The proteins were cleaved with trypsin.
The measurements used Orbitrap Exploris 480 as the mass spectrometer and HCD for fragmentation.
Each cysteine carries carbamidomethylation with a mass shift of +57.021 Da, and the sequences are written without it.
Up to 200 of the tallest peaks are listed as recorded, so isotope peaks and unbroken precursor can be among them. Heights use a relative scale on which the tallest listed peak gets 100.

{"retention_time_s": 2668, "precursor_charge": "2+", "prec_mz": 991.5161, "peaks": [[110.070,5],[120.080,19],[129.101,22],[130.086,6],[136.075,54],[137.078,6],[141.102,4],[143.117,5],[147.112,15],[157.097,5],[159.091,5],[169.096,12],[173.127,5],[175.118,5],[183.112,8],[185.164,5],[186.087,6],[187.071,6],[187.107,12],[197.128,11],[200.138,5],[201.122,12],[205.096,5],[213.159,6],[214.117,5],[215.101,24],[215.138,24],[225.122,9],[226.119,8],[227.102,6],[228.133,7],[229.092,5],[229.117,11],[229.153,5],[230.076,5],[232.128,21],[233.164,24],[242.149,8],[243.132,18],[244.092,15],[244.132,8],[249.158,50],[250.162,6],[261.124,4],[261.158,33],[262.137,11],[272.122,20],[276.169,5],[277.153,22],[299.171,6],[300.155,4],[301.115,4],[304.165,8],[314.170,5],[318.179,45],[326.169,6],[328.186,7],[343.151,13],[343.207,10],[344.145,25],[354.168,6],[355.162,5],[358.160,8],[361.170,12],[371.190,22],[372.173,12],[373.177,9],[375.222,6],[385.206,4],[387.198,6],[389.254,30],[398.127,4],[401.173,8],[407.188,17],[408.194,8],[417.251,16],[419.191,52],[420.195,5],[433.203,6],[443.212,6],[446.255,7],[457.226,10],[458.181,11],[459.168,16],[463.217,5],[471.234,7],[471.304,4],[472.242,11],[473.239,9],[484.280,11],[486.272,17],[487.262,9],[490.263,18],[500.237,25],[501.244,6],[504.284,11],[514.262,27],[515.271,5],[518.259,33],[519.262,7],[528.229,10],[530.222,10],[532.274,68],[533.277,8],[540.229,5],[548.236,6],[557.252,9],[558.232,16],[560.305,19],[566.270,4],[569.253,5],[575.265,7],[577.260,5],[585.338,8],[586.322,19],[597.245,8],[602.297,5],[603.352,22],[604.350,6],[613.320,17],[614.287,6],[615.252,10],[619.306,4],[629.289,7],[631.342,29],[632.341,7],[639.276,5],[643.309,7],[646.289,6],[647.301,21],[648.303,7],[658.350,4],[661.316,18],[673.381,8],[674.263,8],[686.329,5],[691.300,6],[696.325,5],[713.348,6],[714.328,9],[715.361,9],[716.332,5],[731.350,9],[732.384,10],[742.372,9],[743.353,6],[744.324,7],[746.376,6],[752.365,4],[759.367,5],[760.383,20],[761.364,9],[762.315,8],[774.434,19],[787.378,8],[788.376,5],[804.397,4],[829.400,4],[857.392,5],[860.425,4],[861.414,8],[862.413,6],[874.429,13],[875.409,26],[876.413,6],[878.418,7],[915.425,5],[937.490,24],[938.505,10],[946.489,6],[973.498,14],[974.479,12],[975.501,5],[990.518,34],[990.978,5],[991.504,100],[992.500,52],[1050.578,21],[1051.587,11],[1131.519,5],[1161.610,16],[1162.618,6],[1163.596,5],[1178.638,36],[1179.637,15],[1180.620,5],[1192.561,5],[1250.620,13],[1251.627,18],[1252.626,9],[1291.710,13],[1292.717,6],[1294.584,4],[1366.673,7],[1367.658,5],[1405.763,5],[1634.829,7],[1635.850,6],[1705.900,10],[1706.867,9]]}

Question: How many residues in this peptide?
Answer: A total of 17 residues.

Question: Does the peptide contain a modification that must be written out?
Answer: No modifications to list.

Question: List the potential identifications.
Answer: {"YIADNNIQLYTINAIDK": "99%"}

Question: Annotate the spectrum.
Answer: 129.101 [y1-H2O], 130.086 [y1-NH3], 136.075 [immonium Y], 137.078 [immonium Y 13C], 147.112 [y1], 244.132 [y2-H2O], 249.158 [a2], 250.162 [a2 13C], 262.137 [y2], 277.153 [b2], 299.171 [INA internal], 300.155 [IAD internal], 301.115 [ADN internal], 375.222 [y3], 446.255 [y4], 463.217 [b4], 560.305 [y5], 577.260 [b5], 673.381 [y6], 674.263 [b6-NH3], 691.300 [b6], 774.434 [y7], 804.397 [b7], 915.425 [b8-NH3], 937.490 [y8], 991.504 [parent^2], 1050.578 [y9], 1051.587 [y9 13C], 1161.610 [y10-NH3], 1162.618 [y10-NH3 13C], 1178.638 [y10], 1179.637 [y10 13C], 1291.710 [y11], 1292.717 [y11 13C], 1405.763 [y12], 1634.829 [y14], 1705.900 [y15]

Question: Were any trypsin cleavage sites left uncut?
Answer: None were missed.

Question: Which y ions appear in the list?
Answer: y1, y2, y3, y4, y5, y6, y7, y8, y9, y10, y11, y12, y14 and y15.

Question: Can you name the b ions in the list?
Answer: b2, b4, b5, b6 and b7.

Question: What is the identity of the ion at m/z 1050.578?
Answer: The peak at m/z 1050.578 belongs to y9, i.e. the last 9 residues (LYTINAIDK), charge 1+.